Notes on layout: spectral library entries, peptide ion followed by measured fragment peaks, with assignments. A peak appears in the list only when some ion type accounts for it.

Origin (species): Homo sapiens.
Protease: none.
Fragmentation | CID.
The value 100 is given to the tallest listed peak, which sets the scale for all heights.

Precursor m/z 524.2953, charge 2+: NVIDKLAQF
Mz 882.503 | intensity 18 | id b8
Mz 865.476 | intensity 4 | id b8-17
Mz 834.471 | intensity 100 | id y7
Mz 754.444 | intensity 11 | id b7
Mz 721.388 | intensity 18 | id y6
Mz 441.758 | intensity 15 | id b8^2
Mz 433.241 | intensity 7 | id b8-17^2
Mz 327.204 | intensity 15 | id b3
Mz 294.144 | intensity 8 | id y2
Mz 214.119 | intensity 18 | id b2
Confidence: confident

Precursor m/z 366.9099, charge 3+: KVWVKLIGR
Mz 485.813 | intensity 20 | id y8^2
Mz 458.309 | intensity 12 | id y4
Mz 436.281 | intensity 11 | id y7^2
Mz 361.234 | intensity 100 | id precursor-17^3
Mz 345.224 | intensity 21 | id y3
Mz 232.141 | intensity 8 | id y2
Mz 229.658 | intensity 5 | id y4^2
Confidence: confident

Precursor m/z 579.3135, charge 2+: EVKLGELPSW
Mz 935.513 | intensity 12 | id b9-18
Mz 929.498 | intensity 14 | id y8
Mz 848.479 | intensity 6 | id b8-18
Mz 801.411 | intensity 12 | id y7
Mz 769.443 | intensity 26 | id b7
Mz 751.435 | intensity 72 | id b7-18
Mz 656.356 | intensity 13 | id b6
Mz 638.349 | intensity 37 | id b6-18
Mz 502.266 | intensity 59 | id y4
Mz 389.182 | intensity 100 | id y3
Mz 292.128 | intensity 9 | id y2
Confidence: confident